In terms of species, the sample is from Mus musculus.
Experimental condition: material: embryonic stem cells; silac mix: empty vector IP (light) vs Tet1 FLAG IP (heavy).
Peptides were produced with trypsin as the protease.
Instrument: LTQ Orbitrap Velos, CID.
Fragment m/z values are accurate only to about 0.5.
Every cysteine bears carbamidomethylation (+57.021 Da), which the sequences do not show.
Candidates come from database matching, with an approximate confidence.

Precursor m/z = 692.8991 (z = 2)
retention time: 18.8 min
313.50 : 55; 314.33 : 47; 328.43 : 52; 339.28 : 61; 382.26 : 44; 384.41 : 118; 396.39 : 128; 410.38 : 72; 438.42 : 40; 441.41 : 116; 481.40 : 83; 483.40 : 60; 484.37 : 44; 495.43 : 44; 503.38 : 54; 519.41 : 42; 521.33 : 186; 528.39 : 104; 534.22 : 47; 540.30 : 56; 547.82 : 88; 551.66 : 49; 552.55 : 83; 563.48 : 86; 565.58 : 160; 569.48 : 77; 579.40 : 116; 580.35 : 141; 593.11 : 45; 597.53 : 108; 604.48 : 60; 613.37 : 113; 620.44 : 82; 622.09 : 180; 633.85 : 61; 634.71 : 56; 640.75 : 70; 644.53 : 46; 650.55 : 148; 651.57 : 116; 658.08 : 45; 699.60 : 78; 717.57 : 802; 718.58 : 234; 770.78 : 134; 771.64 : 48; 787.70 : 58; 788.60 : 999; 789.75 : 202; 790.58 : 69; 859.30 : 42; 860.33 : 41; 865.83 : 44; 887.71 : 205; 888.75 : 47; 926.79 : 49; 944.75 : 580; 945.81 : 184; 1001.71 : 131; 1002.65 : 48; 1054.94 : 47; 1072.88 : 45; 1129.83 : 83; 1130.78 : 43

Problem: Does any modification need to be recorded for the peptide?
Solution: Yes, it bears a heavy SILAC label on K14.

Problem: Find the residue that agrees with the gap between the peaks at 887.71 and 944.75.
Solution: The peaks are 57.04 apart, matching glycine (G) with residue mass 57.02.

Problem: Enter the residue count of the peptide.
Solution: 14 residues long.

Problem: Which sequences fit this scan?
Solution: AALGQGVAPVHTQK(+8.01), probability 99%

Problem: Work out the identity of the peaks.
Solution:
384.41 → y3
441.41 → b5
481.40 → b6-NH3
503.38 → y4-H2O
521.33 → y4
565.58 → y11²⁺
569.48 → a7
579.40 → b7-H2O
597.53 → b7
620.44 → y5
622.09 → y12²⁺
650.55 → b8-H2O
699.60 → y6-H2O
717.57 → y6
718.58 → y6+i
788.60 → y7
789.75 → y7+i
887.71 → y8
888.75 → y8+i
944.75 → y9
945.81 → y9+i
1001.71 → b11
1002.65 → b11+i
1072.88 → y10
1129.83 → y11
1130.78 → y11+i